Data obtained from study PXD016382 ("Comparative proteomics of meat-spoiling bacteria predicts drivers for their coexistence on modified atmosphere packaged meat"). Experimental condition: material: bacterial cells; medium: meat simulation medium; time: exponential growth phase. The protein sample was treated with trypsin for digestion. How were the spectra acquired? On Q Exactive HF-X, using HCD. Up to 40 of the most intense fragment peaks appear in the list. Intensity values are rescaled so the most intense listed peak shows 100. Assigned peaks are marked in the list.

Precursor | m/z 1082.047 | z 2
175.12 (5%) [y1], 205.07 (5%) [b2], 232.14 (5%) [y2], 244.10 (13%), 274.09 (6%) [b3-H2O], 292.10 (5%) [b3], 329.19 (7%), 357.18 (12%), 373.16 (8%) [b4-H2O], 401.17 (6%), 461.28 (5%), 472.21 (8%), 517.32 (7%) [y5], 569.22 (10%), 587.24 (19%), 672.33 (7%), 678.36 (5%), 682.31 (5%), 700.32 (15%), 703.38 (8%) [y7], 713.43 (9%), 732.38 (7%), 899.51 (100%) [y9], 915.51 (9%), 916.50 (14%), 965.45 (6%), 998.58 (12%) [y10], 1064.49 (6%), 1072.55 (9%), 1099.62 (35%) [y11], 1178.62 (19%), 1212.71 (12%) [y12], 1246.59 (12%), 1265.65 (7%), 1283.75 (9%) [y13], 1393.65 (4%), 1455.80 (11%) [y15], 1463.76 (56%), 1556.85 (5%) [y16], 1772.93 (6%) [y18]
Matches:
  GM(ox)SVTDTGDAITVPVGEATLGR, almost certain, 99%
Modifications: oxidation on M2
Monoisotopic mass: 2162.0525 Da
Species: Leuconostoc gasicomitatum
Observed mass: 2162.079 Da
Residues whose order the peaks leave open: G1-M2, T5-D6, G8-D9, P14-V15, G16-E17, A18-L20
Apparently also in the isolation window: DAGIDDLPTSPTYEQVTAAAK (2+), giving b3 244.10, b4 357.18, y5 461.28, b5 472.21, b6 587.24, b7 700.32, y11 1178.62, y12 1265.65, y14 1463.76